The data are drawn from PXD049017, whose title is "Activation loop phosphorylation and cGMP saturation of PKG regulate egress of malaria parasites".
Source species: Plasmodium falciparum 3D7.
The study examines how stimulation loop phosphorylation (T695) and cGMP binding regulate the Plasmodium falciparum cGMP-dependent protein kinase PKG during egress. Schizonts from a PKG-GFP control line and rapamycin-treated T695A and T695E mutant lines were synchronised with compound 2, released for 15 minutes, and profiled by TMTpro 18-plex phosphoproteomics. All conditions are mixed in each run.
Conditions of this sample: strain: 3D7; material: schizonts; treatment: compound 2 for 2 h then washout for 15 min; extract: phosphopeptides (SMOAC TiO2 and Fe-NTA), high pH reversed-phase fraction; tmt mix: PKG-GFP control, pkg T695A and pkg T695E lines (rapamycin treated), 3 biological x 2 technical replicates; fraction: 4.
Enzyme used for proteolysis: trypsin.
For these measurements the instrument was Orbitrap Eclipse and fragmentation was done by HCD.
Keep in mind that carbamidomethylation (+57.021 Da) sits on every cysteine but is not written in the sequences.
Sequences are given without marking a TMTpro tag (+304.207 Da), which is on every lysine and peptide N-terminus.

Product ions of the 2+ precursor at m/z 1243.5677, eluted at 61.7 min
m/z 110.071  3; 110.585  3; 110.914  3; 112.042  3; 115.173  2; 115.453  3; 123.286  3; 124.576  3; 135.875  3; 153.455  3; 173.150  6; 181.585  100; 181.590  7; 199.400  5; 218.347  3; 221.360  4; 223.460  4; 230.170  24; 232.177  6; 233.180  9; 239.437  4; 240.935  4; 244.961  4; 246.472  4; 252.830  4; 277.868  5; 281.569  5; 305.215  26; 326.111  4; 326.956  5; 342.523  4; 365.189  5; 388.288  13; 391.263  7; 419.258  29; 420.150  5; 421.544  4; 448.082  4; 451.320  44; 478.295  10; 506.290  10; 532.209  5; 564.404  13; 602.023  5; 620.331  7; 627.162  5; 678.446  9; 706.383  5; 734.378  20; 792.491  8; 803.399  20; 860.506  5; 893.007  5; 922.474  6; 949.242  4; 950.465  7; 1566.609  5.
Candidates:
- NSNNS(+79.97)FCNNEENNLK - 99%
Chemical formula: C86[13C]14H159N26[15N]4O39PS
Calculated monoisotopic mass: 2485.1190 Da
Precursor error: +0.7 ppm
Bond coverage: 8 of 14
Precursor neutral mass: 2485.121 Da
Residues the ladder does not order: S5-E11
Ion assignments:
- y1, 451.320
- y2, 564.404
- y3, 678.446
- y4, 792.491
- b1, 419.258
- b2, 506.290
- b3, 620.331
- b4, 734.378
- b5-H3PO4, 803.399
- b6-H3PO4, 950.465
- a1, 391.263
- a2, 478.295
- a4, 706.383
- cleaved tag, 305.215